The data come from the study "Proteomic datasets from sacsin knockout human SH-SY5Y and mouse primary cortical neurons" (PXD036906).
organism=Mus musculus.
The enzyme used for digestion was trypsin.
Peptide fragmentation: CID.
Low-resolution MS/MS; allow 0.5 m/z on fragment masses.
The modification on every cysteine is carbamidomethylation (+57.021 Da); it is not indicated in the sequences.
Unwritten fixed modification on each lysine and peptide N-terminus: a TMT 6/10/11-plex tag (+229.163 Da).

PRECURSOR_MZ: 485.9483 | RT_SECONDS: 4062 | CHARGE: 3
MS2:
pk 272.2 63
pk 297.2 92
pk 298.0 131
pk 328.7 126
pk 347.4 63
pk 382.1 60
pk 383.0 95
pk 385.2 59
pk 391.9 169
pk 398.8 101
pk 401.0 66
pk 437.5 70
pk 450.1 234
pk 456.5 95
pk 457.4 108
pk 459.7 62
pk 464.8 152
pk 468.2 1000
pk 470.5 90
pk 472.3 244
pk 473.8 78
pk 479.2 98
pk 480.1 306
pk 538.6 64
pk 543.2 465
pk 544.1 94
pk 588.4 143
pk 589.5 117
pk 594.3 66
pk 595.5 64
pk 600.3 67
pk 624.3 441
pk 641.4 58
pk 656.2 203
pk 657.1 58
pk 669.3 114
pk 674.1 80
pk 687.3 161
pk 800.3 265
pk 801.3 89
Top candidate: LVTGSLLACHR - confident
Modifications: only the fixed ones | Theoretical neutral mass: 1454.8231 Da | Error: +0.0 ppm | Explained intensity: 38% | Bonds covered: 5 of 10 | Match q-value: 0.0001 | Species: Mus musculus | Neutral mass: 1454.823 Da | Order taken from the database: L1-G4, A8-H10
Marked peaks:
* 543.2 = y4
* 656.2 = y5
* 328.7 = y5^2
* 385.2 = y6^2
* 600.3 = b4
* 687.3 = b5
* 800.3 = b6
* 641.4 = b10^2
* 669.3 = b5-H2O
* 391.9 = b6-H2O^2
* 457.4 = b7^2 or y8^2
* 480.1 = precursor-H2O^3
* 544.1 = y4 iso1
* 657.1 = y5 iso1
* 801.3 = b6 iso1